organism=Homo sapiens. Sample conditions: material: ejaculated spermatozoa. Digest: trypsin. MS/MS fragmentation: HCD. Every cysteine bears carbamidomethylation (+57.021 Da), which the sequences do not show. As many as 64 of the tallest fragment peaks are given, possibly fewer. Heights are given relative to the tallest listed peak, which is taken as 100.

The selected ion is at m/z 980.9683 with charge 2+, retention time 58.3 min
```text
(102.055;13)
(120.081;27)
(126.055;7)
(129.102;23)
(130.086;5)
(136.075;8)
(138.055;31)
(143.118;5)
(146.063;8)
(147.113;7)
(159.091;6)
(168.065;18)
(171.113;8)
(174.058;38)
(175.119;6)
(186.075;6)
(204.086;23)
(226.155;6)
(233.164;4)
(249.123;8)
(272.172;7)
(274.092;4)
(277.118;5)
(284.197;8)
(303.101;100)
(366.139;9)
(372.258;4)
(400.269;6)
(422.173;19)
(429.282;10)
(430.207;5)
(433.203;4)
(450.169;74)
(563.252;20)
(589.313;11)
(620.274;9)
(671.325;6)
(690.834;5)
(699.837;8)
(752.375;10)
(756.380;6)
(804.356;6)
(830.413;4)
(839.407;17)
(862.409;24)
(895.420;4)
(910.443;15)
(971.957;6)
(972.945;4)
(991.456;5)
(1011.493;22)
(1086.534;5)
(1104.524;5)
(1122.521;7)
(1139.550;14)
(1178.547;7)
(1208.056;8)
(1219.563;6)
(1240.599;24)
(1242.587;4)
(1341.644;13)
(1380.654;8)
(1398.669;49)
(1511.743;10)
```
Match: [+42.0106]-MEFLGTTQTASYCGPKK [0.90]
PTMs: acetylation on the N-terminus; Monoisotopic mass: 1959.9070 Da; Share of listed intensity explained: 74%; Source protein: Tektin-5 (TEKT5, Q96M29); Protein positions: 1-17; Stretches of unproven order: P15-K16
Fragment ions: {"b2": 303.101, "b3": 450.169, "y13": 1398.669, "b1": 174.058, "immonium F": 120.081, "y11": 1240.599, "y1-H2O": 129.102, "y9": 1011.493, "b4": 563.252, "a3": 422.173, "y7": 839.407, "y8": 910.443, "y10": 1139.550, "immonium E": 102.055, "y12": 1341.644, "y5": 589.313, "y4": 429.282, "y14": 1511.743, "y6": 752.375, "b5": 620.274, "y13-H2O": 1380.654, "int(LG)": 171.113, "y13++": 699.837, "int(EF-CO)": 249.123, "a1": 146.063, "immonium Y": 136.075, "b10": 1122.521, "y1": 147.113, "b7-H2O": 804.356, "int(PK)": 226.155, "y12++": 671.325, "prec-H2O++": 971.957, "y14++": 756.380, "y1-NH3": 130.086, "int(EF)": 277.118, "y13-H2O++": 690.834, "int(LG-CO)": 143.118, "y3": 372.258}